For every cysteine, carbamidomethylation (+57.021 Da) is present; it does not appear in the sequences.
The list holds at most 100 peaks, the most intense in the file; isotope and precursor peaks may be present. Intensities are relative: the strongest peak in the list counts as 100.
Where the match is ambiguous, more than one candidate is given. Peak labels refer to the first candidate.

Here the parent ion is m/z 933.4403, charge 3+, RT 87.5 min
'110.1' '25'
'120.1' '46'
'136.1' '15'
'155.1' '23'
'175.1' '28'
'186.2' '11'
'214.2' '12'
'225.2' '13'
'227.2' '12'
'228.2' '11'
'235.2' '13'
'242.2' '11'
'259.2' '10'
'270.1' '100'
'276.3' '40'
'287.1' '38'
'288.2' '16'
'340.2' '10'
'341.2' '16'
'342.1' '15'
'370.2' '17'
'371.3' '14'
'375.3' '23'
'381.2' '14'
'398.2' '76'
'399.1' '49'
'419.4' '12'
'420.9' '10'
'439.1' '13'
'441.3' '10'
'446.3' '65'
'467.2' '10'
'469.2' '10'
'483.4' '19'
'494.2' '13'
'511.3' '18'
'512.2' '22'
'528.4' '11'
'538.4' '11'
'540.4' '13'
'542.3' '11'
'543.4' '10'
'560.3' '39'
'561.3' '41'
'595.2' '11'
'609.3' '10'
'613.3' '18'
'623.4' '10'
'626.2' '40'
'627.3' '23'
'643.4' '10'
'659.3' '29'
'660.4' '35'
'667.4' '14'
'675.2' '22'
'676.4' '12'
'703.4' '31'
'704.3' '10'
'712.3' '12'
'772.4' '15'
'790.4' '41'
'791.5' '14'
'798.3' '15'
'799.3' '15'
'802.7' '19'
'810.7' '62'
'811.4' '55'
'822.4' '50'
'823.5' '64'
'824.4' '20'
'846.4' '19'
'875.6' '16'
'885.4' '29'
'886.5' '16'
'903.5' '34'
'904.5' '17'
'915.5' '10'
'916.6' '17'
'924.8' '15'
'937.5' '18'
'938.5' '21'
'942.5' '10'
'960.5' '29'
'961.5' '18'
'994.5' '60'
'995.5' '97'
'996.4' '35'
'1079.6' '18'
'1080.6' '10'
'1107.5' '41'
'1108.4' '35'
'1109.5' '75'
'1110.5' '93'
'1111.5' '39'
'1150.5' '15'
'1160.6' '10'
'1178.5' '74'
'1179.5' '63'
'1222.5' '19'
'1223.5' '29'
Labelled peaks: 175.1 is y1+ +R, 276.3 is y2+ +T, 375.3 is y3+ +V, 446.3 is y4+ +A, 561.3 is y5+ +N[+0.9840], 660.4 is y6+ +V, 823.5 is y7+ +Y, 938.5 is y8+ +D, 995.5 is y9+ +G, 1110.5 is y10+ +D, 1223.5 is y11+ +L, 810.7 is y15++, 467.2 is b4+, 703.4 is b6+ +VH, 790.4 is b7+ +S, 903.5 is b8+ +I, 960.5 is b9+ +G, 1107.5 is b10+ +F, 1178.5 is b11+ +A, 259.2 is y2-NH3+, 643.4 is y6-NH3+, 772.4 is b7-H2O+, 885.4 is b8-H2O+, 942.5 is b9-H2O+, 1160.6 is b11-H2O+, 235.2 is a2+, 1079.6 is a10+, 1150.5 is a11+, 846.4 is y16++ or y24+++, 110.1 is imm. H, 120.1 is imm. F, 136.1 is imm. Y, 704.3 is b6+ M+1, 791.5 is b7+ M+1, 824.4 is y7+ M+1, 886.5 is b8-H2O+ M+1, 904.5 is b8+ M+1, 961.5 is b9+ M+1, 996.4 is y9+ M+1, 1108.4 is b10+ M+1, 1111.5 is y10+ M+1, 1179.5 is b11+ M+1
Assignment: FDGFVHSIGFAPGDQLDGDYVN[+0.9840]AVTR - 65% or FDGFVHSIGFAPGDQ[+0.9840]LDGDYVNAVTR - 25%
Precursor neutral mass: 2797.299 Da

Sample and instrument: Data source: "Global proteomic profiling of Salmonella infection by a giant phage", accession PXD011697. The sample derives from Salmonella phage SPN3US. Experimental condition: material: cells; medium: M9CA medium with glucose. The enzyme used for digestion was trypsin. Tandem mass spectra were obtained on Orbitrap Fusion Lumos. Fragment m/z values are accurate only to about 0.5.